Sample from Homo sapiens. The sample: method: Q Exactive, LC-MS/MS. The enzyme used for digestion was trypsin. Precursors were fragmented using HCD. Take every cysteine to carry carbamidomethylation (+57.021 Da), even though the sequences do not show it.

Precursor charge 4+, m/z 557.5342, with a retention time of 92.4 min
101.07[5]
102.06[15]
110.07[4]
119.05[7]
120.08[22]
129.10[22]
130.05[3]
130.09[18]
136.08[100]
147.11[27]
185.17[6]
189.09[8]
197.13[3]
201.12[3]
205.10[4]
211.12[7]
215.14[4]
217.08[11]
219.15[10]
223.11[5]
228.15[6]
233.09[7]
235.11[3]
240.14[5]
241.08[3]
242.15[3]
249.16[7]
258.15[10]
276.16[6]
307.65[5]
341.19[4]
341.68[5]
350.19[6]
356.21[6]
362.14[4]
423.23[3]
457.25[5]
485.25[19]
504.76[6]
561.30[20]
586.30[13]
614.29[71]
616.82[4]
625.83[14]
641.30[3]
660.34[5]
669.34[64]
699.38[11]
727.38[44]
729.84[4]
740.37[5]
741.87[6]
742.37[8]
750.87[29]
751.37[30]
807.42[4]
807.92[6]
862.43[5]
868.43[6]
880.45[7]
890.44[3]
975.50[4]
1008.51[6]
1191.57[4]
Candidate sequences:
* ARQEELYSELQARETFEK (prob. 99%)
Chemical formula: C96H151N27O34
Monoisotopic mass: 2226.0917 Da
Intensity explained: 84%
Bond coverage: 13 of 17
Protein: Plectin (PLEC, Q15149)
Position in protein: 3356-3373
Neutral mass: 2226.108 Da
Residues the ladder does not order: A1-R2, A12-T15
Peak annotations: 101.07 -> imm. Q, 102.06 -> imm. E, 120.08 -> imm. F, 129.10 -> y1-H2O, 130.09 -> y1-NH3, 136.08 -> imm. Y, 147.11 -> y1, 189.09 -> int(SE-CO), 211.12 -> b2-NH3, 217.08 -> int(SE), 228.15 -> b2, 242.15 -> int(LQ), 258.15 -> y2-H2O, 276.16 -> y2, 307.65 -> b5++, 356.21 -> b3, 423.23 -> y3, 457.25 -> a4, 485.25 -> b4, 504.76 -> y8++, 561.30 -> y9++, 586.30 -> a5, 614.29 -> b5, 616.82 -> y10-H2O++, 625.83 -> y10++, 660.34 -> y11-H2O++, 669.34 -> y11++, 699.38 -> a6, 727.38 -> b6, 741.87 -> y12-H2O++, 742.37 -> y12-H2O++ isotope, 750.87 -> y12++, 751.37 -> y12++ isotope, 807.42 -> y13++, 807.92 -> y13++ isotope, 880.45 -> y7, 890.44 -> b7, 1008.51 -> y8